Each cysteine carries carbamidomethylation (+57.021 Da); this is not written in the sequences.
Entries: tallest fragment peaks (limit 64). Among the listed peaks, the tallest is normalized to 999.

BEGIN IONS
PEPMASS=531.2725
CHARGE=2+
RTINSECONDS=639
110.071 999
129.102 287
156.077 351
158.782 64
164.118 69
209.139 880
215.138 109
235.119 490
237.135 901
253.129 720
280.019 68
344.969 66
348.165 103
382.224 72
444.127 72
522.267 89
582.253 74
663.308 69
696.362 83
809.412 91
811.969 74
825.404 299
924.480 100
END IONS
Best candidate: HVEESVKPH
Posterior probability: 0.99
Could also be: -
Elemental formula: C46H72N14O15
Precursor mass error: +0.3 ppm
Matched intensity: 86%
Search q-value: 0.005
Source protein: TNF receptor-associated factor 4 (TRAF4, Q9BUZ4)
Location: 269-277
Precursor neutral mass: 1060.530 Da
Peak annotations:
110.071 immonium H
237.135 b(2)
209.139 a(2)
253.129 y(2)
235.119 y(2)-H2O
156.077 y(1)
825.404 y(7)
348.165 b(3)-H2O
924.480 y(8)
809.412 b(7)
522.267 precursor-H2O^2
696.362 y(6)
582.253 b(5)
663.308 b(6)-H2O

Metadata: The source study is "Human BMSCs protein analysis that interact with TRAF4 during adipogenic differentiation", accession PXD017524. The sample was prepared from Homo sapiens. Recorded for this sample: material: bone marrow mesenchymal stem cells; medium: adipogenic medium; treatment: TRAF4 co-immunoprecipitation; extract: TRAF4 pull-down, SDS-PAGE gel bands. The enzyme used for digestion was trypsin. Spectra were acquired on Q Exactive.